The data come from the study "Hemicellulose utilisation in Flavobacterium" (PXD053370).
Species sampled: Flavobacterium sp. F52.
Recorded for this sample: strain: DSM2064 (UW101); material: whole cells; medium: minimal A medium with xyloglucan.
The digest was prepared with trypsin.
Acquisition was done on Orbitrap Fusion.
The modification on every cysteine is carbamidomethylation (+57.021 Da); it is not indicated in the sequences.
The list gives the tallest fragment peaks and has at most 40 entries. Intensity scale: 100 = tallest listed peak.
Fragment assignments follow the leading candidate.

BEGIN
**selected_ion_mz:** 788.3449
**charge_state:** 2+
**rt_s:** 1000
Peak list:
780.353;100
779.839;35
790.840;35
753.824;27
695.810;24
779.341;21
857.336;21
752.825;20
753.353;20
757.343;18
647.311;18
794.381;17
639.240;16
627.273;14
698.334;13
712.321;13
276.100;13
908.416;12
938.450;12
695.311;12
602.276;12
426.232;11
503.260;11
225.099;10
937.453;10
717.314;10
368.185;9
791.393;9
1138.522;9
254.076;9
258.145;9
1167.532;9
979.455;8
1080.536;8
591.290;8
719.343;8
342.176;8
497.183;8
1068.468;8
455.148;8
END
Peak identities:
mz,ion
503.260,y4
647.311,y6
794.381,y7
908.416,y8
979.455,y9
752.825,y14²⁺
276.100,b3
258.145,y2-NH3
779.341,parent-H2O²⁺
779.839,parent-NH3²⁺
ID: AGM(+15.99)YGTANFGSNNQK
P(correct): 99%
Competing matches: none close
Monoisotopic mass: 1574.6784 Da
Stretches of unproven order: G2-M3, Y4-T6, G10-S11, N12-K15